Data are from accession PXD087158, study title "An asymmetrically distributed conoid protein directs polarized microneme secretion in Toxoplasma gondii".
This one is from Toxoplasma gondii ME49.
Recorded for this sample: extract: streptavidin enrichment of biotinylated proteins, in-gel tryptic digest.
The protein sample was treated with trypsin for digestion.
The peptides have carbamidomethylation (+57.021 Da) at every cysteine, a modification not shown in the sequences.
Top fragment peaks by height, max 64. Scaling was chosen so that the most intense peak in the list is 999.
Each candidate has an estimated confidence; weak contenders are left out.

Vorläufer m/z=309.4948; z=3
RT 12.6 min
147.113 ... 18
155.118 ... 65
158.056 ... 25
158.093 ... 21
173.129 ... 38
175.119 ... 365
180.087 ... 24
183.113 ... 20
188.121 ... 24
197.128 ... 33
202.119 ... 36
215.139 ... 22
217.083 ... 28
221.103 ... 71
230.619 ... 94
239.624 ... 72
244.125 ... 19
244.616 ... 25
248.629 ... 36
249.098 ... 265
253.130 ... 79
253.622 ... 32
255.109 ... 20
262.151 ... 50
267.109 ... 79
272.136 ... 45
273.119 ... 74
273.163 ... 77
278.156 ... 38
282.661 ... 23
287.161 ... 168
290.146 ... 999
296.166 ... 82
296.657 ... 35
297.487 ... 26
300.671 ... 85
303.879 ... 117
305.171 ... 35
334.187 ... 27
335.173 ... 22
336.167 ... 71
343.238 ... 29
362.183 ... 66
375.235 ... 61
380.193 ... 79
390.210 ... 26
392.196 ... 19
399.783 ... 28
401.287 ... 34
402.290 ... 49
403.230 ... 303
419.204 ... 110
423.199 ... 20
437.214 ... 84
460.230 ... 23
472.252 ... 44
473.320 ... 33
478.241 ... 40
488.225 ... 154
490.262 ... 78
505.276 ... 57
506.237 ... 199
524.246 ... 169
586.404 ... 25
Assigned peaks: 290.146 (y2), 175.119 (y1), 403.230 (y3), 249.098 (b2-H2O), 506.237 (b5-H2O), 524.246 (b5), 419.204 (b4-H2O), 437.214 (b4), 380.193 (b3), 267.109 (b2), 490.262 (y4), 273.119 (y2-NH3), 362.183 (b3-H2O), 272.136 (y2-H2O), 472.252 (y4-H2O), 202.119 (y3++), 253.622 (b5-H2O++), 390.210 (y7-H2O++), 158.093 (y1-NH3)
Likeliest peptide: EHLGSLDR (confidence 99%)
Calculated mass: 925.4617 Da
Bonds covered: 6 of 7
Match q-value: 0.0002
Protein: AP2 domain transcription factor AP2XI-2 (AP2XI2, A0A125YJB8)
Species: Toxoplasma gondii
Precursor neutral mass: 925.463 Da